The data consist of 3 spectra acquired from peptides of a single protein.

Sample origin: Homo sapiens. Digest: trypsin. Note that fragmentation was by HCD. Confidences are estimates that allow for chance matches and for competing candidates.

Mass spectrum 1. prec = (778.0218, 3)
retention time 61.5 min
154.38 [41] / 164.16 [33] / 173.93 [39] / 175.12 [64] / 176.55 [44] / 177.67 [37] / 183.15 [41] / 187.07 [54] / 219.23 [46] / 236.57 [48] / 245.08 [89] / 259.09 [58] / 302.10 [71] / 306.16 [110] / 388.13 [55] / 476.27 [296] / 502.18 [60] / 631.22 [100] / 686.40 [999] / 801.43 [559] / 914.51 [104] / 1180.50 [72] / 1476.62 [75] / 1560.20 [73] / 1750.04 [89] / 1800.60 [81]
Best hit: GEDAEESLEEEEALDPLGIMR (very strong, 99%)
Peak annotations: y1 at 175.12 | y2 at 306.16 | y4 at 476.27 | y6 at 686.40 | y7 at 801.43 | y8 at 914.51 | b2 at 187.07 | b3 at 302.10 | b5 at 502.18 | b6 at 631.22 | internal ED at 245.08 | internal EE at 259.09 | internal EEE at 388.13

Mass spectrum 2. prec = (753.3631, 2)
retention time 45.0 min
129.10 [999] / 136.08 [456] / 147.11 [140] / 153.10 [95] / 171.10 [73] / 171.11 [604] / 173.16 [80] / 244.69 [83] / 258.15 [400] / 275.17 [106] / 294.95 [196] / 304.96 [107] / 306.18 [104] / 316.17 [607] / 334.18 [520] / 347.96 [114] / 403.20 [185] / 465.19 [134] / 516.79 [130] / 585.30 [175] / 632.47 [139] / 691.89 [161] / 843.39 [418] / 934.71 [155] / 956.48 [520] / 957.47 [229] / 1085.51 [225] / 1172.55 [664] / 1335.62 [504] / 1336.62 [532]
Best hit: [Acetyl]-KYSEIEEFYQK (very strong, 99%)
Peak annotations: y1 at 147.11 | y2 at 275.17 | y4 at 585.30 | y6 at 843.39 | y7 at 956.48 | y8 at 1085.51 | y9 at 1172.55 | y10 at 1335.62 | b1 at 171.11 | b2 at 334.18 | y1-H2O at 129.10 | y2-NH3 at 258.15 | b2-H2O at 316.17 | b3-H2O at 403.20 | a2 at 306.18 | Y immonium at 136.08 | y10 13C at 1336.62

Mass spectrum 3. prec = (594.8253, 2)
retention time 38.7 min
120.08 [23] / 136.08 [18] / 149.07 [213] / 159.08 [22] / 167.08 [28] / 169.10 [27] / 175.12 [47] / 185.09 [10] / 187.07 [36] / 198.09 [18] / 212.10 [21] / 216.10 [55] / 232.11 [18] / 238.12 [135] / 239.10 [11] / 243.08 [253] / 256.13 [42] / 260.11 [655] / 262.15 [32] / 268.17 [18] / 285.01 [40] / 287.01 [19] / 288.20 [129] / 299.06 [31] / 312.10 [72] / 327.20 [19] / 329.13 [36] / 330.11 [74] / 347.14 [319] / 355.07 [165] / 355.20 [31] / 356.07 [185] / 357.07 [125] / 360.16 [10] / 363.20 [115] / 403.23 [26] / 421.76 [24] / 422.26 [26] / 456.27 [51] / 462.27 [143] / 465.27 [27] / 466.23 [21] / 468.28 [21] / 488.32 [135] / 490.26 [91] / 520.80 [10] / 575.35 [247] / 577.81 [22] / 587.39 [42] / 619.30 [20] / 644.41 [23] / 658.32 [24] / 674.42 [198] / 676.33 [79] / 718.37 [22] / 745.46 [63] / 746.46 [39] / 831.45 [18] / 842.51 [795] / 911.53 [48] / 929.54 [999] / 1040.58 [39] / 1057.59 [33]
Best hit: MQSPAVLVTSR (very strong, 99%)
Peak annotations: y1 at 175.12 | y2 at 262.15 | y3 at 363.20 | y4 at 462.27 | y5 at 575.35 | y6 at 674.42 | y7 at 745.46 | y8 at 842.51 | y8++ at 421.76 | y9 at 929.54 | y9++ at 465.27 | y10 at 1057.59 | b2 at 260.11 | b3 at 347.14 | y9-H2O at 911.53 | y9-H2O++ at 456.27 | y10-NH3 at 1040.58 | b2-NH3 at 243.08 | b3-H2O at 329.13 | b3-NH3 at 330.11 | a2 at 232.11 | internal SP-H2O at 167.08 | internal PA at 169.10 | internal SP at 185.09 | internal QS-H2O at 198.09 | internal QS at 216.10 | internal SPA-H2O at 238.12 | internal SPA at 256.13 | internal PAV at 268.17 | internal SPAV at 355.20 | y8++ 13C at 422.26

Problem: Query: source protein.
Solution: HCLS1-binding protein 3 (HS1BP3, Q53T59).

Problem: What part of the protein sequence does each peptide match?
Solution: MQSPAVLVTSR (1-11), KYSEIEEFYQK (70-80), GEDAEESLEEEEALDPLGIMR (188-208).

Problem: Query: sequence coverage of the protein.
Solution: 11% coverage, from 43 of 392 residues.